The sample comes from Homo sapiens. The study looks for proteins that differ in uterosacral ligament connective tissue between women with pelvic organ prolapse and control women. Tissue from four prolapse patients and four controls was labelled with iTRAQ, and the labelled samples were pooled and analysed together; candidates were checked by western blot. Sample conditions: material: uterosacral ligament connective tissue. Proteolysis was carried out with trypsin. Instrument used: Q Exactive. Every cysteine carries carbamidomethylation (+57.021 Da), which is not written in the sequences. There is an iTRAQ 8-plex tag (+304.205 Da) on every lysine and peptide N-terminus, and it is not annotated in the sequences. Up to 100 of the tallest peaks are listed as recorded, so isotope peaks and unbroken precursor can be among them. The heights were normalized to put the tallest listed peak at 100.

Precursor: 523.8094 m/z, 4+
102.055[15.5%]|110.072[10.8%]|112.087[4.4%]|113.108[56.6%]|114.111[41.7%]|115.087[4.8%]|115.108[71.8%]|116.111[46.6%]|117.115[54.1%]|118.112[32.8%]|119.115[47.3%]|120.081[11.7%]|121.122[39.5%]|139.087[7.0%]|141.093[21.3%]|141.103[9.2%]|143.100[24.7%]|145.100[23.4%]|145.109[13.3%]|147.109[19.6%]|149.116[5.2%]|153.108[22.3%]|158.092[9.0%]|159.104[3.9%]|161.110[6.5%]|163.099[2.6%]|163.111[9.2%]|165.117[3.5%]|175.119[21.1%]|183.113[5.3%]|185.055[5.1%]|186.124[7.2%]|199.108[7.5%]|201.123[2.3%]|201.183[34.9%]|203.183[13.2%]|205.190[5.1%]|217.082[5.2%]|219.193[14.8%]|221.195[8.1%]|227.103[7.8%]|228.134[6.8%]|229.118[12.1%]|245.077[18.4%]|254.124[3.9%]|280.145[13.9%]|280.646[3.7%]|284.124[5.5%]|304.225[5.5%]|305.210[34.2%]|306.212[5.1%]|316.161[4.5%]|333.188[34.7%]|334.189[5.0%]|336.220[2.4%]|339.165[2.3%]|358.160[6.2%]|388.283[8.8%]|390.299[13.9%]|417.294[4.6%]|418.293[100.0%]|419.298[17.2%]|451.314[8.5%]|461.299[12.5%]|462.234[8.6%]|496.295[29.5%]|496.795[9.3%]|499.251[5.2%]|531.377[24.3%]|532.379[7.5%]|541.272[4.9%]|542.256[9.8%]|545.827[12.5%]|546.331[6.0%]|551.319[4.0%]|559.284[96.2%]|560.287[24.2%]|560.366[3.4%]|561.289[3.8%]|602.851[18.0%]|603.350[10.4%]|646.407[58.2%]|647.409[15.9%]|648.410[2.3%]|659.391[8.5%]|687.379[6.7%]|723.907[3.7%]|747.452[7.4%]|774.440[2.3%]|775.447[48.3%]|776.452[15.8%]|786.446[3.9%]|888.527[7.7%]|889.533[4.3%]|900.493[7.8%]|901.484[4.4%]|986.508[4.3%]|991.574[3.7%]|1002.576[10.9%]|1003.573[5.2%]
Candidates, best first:
1. IIDELNVKPEGTR, probability 99%
From protein: Collagen alpha-3(VI) chain (COL6A3, P12111) | Protein's organism: Homo sapiens | Observed mass: 2091.208 Da
What each peak is: 175.119 y(1) | 333.188 y(3) | 462.234 y(4) | 559.284 y(5) | 280.145 y(5) 2+ | 991.574 y(6) | 496.295 y(6) 2+ | 545.827 y(7) 2+ | 602.851 y(8) 2+ | 659.391 y(9) 2+ | 723.907 y(10) 2+ | 418.293 b(1) | 531.377 b(2) | 646.407 b(3) | 775.447 b(4) | 888.527 b(5) | 1002.576 b(6) | 158.092 y(1)-NH3 | 316.161 y(3)-NH3 | 541.272 y(5)-H2O | 542.256 y(5)-NH3 | 390.299 a(1) | 747.452 a(4) | 199.108 int PE-CO | 201.123 int ID-CO | 217.082 int DE-CO | 227.103 int PE | 228.134 int LN | 229.118 int ID | 245.077 int DE | 284.124 int PEG | 358.160 int IDE | 532.379 int VK | 102.055 immonium E | 112.087 immonium R-NH3 | 305.210 tag ion | 113.108 reporter ion | 114.111 reporter ion | 115.108 reporter ion | 116.111 reporter ion | 117.115 reporter ion | 118.112 reporter ion | 119.115 reporter ion | 121.122 reporter ion | 280.646 y(5) 2+ iso1 | 306.212 tag ion iso1 | 334.189 y(3) iso1 | 419.298 b(1) iso1 | 496.795 y(6) 2+ iso1 | 546.331 y(7) 2+ iso1 | 560.287 y(5) iso1 | 561.289 y(5) iso2 | 603.350 y(8) 2+ iso1 | 647.409 b(3) iso1 | 648.410 b(3) iso2 | 776.452 b(4) iso1 | 889.533 b(5) iso1 | 1003.573 b(6) iso1